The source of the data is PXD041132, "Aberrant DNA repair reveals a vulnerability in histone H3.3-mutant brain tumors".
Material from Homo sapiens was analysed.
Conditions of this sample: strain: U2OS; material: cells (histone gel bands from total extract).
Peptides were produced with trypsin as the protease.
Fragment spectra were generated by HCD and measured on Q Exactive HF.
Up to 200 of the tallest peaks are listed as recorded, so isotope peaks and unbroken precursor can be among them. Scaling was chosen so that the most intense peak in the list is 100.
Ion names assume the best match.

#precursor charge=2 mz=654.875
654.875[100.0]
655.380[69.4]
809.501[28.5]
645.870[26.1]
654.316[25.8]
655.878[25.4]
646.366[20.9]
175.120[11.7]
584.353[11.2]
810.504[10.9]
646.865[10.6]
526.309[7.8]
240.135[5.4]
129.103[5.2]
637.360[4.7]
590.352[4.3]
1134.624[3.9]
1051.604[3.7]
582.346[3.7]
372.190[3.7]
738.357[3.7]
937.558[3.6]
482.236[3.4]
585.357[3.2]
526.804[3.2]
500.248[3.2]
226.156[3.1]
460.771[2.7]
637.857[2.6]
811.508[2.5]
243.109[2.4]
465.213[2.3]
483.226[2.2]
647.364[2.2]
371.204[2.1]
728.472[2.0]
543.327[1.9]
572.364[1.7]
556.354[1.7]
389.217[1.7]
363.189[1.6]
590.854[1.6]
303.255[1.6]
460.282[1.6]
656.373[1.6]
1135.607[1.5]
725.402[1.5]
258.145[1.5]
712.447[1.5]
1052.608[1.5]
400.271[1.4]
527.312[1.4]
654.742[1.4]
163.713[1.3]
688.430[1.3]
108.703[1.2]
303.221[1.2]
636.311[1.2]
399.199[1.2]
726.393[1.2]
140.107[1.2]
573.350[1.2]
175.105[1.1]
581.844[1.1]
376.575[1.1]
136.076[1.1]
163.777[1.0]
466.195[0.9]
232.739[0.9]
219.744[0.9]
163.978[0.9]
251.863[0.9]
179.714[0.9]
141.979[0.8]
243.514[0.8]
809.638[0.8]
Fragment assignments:
| m/z | ion |
|---|---|
| 175.120 | y1 +R |
| 400.271 | y3 +PK |
| 584.353 | y5 +PS |
| 712.447 | y6 +K |
| 809.501 | y7 +P |
| 937.558 | y8 +Q |
| 1051.604 | y9 +N |
| 526.309 | y9^2 |
| 590.352 | y10^2 +K |
| 258.145 | b2 +EK |
| 372.190 | b3 +N |
| 500.248 | b4 +Q |
| 725.402 | b6 +PK |
| 1134.624 | b10 |
| 460.282 | y8-H2O^2 |
| 460.771 | y8-NH3^2 |
| 581.844 | y10-NH3^2 |
| 240.135 | b2-H2O |
| 482.236 | b4-H2O |
| 483.226 | b4-NH3 |
| 645.870 | prec-H2O^2 |
| 654.875 | prec^2 |
| 226.156 | internal PK |
| 243.109 | internal NQ |
| 371.204 | internal KNQ |
| 585.357 | y5 isotope |
| 590.854 | y10^2 isotope |
| 646.366 | prec-H2O^2 isotope |
| 646.865 | prec-H2O^2 2nd isotope |
| 647.364 | prec-H2O^2 3rd isotope |
| 655.380 | prec^2 isotope |
| 655.878 | prec^2 2nd isotope |
| 810.504 | y7 isotope |
| 811.508 | y7 2nd isotope |
| 1052.608 | y9 isotope |
Best match: EKNQPKPSPKR
Est. probability: 99%
Modifications: none; Molecular formula: C56H97N19O17; Bond coverage: 8 of 10; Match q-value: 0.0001; Precursor neutral mass: 1307.735 Da; Residues the ladder does not order: P7-S8, P9-K10